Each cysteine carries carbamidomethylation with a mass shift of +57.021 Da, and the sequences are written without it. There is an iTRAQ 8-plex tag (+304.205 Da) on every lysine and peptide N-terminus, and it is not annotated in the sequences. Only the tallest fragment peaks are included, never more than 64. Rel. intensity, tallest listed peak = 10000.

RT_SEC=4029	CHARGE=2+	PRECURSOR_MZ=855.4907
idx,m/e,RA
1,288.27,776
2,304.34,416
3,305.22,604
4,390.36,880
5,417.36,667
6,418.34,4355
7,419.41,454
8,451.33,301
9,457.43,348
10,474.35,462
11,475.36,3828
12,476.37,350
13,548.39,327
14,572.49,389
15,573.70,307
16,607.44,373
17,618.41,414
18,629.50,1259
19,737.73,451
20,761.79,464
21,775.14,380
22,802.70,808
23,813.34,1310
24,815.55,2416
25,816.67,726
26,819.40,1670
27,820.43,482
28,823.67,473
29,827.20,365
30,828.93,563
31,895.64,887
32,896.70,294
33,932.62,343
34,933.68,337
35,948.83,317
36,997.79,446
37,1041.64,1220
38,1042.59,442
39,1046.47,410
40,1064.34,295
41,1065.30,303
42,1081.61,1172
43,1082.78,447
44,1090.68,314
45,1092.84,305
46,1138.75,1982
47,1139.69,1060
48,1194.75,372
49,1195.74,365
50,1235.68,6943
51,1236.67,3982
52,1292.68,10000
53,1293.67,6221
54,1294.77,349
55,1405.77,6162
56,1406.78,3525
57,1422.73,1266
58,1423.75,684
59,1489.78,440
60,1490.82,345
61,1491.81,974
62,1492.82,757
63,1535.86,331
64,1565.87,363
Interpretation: LGPPPEGELVELR (99%)
Modified residues: only the fixed ones | Molecular formula: C70[13C]7H128N19[15N]O23 | Calculated mass: 1708.9666 Da | Precursor mass error: +0.1 ppm | Cleavages seen: 10 of 12 | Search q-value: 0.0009 | Observed mass: 1708.967 Da | Order not shown by the fragments: P5-E6, G7-E8
Fragment matches:
1292.68  y12
1235.68  y11
1293.67  y12 13C
418.34  b1
1236.67  y11 13C
475.36  b2
815.55  y7
1138.75  y10
1422.73  b11
629.50  y5
1041.64  y9
1081.61  b8
1139.69  y10 13C
895.64  b6
390.36  a1
288.27  y2
816.67  y7 13C
1423.75  b11 13C
417.36  y3
419.41  b1 13C
1082.78  b8 13C
1042.59  y9 13C
618.41  y11++
572.49  b3
1194.75  b9
476.37  b2 13C
457.43  b2-H2O
1535.86  b12
896.70  b6 13C

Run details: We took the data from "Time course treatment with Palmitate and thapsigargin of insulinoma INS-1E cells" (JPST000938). Derived from Rattus rattus. Conditions of this sample: material: INS-1E insulinoma cells; strain: INS-1E. The digest was prepared with trypsin. The measurements used LTQ Orbitrap Velos as the mass spectrometer and CID for fragmentation. MS2 resolution: low (0.5 m/z tolerance).